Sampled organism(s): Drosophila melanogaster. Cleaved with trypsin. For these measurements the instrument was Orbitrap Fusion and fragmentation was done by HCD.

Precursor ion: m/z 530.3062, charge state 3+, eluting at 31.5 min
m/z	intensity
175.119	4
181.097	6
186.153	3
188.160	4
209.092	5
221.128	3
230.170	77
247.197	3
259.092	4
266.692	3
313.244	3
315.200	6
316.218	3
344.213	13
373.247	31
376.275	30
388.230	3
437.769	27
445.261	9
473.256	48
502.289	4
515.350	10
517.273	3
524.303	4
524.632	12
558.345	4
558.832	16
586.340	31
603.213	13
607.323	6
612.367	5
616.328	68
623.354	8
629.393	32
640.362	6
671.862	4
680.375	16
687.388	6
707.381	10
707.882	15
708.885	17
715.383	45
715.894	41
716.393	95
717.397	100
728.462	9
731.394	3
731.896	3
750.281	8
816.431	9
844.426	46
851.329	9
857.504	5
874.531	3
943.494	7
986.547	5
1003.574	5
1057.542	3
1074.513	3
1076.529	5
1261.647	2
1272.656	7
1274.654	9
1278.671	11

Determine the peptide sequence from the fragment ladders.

Given a precursor m/z of 530.3062 and a charge of 3+, the neutral mass equals 1587.897 Da.

The y ions, taken from the C-terminus, build up from water plus a proton (19.018):
y1 376.275: +357.257 = K(+229.16)
y? 874.531: +498.256 = residues not identified by this step
y? 1003.574: +129.043 = E
From the last y ion up to MH+: 585.33 = residues not identified by this step

b series read N-terminus first; origin at a proton (1.007):
b1 344.213: +343.206 = N with the terminal +229.16
b2 473.256: +129.043 = E
b3 586.340: +113.084 = L/I
b4 715.383: +129.043 = E
b5 844.426: +129.043 = E
b6 943.494: +99.068 = V
b7 1057.542: +114.048 = N
Step from the final b ion to the whole peptide (MH+ - H2O): 513.35 = a gap, perhaps K(+229.16) + R

b 1057.542 plus y 376.275 differs from the neutral mass plus two protons by 156.09 = R

The sequence assigned to this spectrum is [+229.1629]-NEIEEVNRK[+229.1629], and its computed mass is 1587.899 Da. The masses do not tell L from I, so that choice is not read from the ladders.

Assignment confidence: very strong, 99%
Peak identities: [(230.170, "whole tag"), (259.092, "int EE"), (266.692, "y2++"), (315.200, "y3-NH3++"), (316.218, "a1"), (344.213, "b1"), (373.247, "y4++"), (376.275, "y1"), (437.769, "y5++"), (445.261, "a2"), (473.256, "b2"), (502.289, "y6++"), (515.350, "y2-NH3"), (524.303, "precursor-H2O+++"), (524.632, "precursor-NH3+++"), (558.345, "a3"), (558.832, "y7++"), (586.340, "b3"), (607.323, "b8++"), (623.354, "y8++"), (629.393, "y3-NH3"), (687.388, "a4"), (715.383, "b4"), (728.462, "y4-NH3"), (816.431, "a5"), (844.426, "b5"), (857.504, "y5-NH3"), (874.531, "y5"), (943.494, "b6"), (986.547, "y6-NH3"), (1003.574, "y6"), (1057.542, "b7")]